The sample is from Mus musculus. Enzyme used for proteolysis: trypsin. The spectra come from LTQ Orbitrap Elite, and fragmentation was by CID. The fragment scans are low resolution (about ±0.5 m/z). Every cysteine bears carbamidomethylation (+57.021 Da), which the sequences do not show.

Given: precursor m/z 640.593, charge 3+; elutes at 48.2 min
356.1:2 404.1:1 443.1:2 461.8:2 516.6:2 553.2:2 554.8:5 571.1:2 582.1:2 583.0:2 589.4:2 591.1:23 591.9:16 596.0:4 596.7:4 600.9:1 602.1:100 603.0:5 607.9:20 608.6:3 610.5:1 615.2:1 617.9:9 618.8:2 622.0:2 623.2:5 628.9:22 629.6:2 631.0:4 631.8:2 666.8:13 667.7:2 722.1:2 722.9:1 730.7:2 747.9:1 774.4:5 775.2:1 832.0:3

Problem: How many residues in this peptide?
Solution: Residues: 16.

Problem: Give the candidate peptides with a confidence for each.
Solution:
* QEDSQGS[Phospho]GEDEDFIRK, confident, 99%

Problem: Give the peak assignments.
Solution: y9++ 554.8 | y11++ +GS[Phospho] 666.8 | y13++ +SQ 774.4 | y14++ +D 832.0 | y11-H3PO4++ 617.9 | parent-H3PO4+++ 607.9